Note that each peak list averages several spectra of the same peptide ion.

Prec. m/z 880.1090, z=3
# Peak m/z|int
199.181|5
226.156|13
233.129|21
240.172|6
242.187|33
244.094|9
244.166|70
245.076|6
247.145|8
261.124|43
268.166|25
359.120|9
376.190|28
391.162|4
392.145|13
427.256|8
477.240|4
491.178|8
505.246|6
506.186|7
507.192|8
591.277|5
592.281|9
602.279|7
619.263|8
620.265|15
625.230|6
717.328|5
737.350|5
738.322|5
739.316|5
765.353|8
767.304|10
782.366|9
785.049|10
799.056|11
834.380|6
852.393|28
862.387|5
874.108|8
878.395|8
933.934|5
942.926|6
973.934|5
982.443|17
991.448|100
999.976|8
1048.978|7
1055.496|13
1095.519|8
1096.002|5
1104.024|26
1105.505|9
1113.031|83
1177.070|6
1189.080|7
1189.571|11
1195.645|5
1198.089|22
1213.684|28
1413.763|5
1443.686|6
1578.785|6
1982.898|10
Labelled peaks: 244.166 -> y2 +PK, 1443.686 -> y12, 999.976 -> y18^2, 1113.031 -> y20^2 +PE, 1177.070 -> y21^2 +K, 785.049 -> y21^3, 1195.645 -> b12, 1198.089 -> b22^2, 226.156 -> y2-H2O, 991.448 -> y18-NH3^2, 1055.496 -> y19-H2O^2, 1104.024 -> y20-H2O^2, 268.166 -> b3-H2O, 1189.080 -> b22-H2O^2, 1189.571 -> b22-NH3^2, 874.108 -> parent-H2O^3, 242.187 -> LK internal, 244.094 -> DQ internal
Suggested sequence: ATLKPEGQAALDQLYSQLSNLDPK and a potassium ion in place of a proton (+37.956 Da), position not fixed by the fragments [60%] or anything else [40%]

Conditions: Sample source (organism): Escherichia coli. How were the ions fragmented? By HCD.